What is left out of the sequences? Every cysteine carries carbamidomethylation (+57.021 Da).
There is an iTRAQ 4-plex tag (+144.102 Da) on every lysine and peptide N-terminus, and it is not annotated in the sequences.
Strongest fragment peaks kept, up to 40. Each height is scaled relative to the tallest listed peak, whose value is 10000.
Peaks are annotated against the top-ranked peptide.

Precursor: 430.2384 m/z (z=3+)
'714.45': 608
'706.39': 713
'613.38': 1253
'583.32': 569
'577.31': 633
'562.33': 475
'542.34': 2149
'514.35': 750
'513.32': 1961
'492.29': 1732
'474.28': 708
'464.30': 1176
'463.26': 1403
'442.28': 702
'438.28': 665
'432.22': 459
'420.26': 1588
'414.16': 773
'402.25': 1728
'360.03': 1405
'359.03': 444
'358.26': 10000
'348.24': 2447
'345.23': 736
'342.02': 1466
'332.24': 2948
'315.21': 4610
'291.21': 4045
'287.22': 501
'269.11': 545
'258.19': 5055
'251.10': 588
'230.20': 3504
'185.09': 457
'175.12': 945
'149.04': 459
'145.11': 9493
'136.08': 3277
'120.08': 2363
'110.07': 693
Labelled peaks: [(291.21, "y(1) +K"), (420.26, "y(2) +E"), (583.32, "y(3) +Y"), (258.19, "b(1) +L"), (345.23, "b(2) +S"), (492.29, "b(3) +F"), (706.39, "b(5) +VD"), (402.25, "y(2)-H2O"), (474.28, "b(3)-H2O"), (230.20, "a(1)"), (464.30, "a(3)"), (120.08, "immonium F"), (136.08, "immonium Y"), (145.11, "whole tag")]
Likeliest peptide: LSFVDYEK
Probability correct: 0.99
PTMs: only the fixed ones; Formula: C55[13C]6H93N11[15N]2O17; Bonds covered: 6 of 7; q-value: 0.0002; Protein: Calaxin (Clxn, Q9D3N2); Residues: 166-173; Observed mass: 1287.693 Da

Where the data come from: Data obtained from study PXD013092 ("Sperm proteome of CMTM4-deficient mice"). The sample derives from Mus musculus. Recorded for this sample: material: sperm; itraq mix: Cmtm4 knockout and wild type. The digest was prepared with trypsin. Tandem mass spectra were obtained on Q Exactive.